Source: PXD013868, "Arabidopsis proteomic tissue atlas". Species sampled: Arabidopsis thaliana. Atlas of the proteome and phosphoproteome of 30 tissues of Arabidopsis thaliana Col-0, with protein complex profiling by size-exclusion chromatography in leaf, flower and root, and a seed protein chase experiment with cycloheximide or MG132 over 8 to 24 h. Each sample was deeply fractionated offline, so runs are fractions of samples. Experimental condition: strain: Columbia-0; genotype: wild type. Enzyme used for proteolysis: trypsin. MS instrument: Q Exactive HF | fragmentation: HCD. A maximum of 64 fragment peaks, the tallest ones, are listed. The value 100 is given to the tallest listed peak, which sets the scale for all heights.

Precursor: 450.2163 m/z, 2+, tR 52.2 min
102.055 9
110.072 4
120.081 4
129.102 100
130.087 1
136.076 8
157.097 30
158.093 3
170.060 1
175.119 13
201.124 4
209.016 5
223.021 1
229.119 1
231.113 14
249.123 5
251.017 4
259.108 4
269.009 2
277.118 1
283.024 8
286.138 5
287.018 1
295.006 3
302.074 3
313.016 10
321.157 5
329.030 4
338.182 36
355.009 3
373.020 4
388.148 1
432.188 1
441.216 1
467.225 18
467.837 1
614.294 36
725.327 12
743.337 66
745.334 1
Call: GVEFEYR
Chance of being right: 99%
Theoretical neutral mass: 898.4185 Da
Share of listed intensity explained: 80%
Cleavages seen: 5 of 6
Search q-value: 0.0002
Fragment annotation: 102.06 imm E, 120.08 imm F, 129.10 a2, 136.08 imm Y, 157.10 b2, 158.09 y1-NH3, 175.12 y1, 201.12 int(VE-CO), 229.12 int(VE), 249.12 int(EF-CO), 259.11 int(EF-H2O), 277.12 int(EF), 286.14 b3, 321.16 y2-NH3, 338.18 y2, 441.22 prec-H2O 2+, 467.23 y3, 614.29 y4, 743.34 y5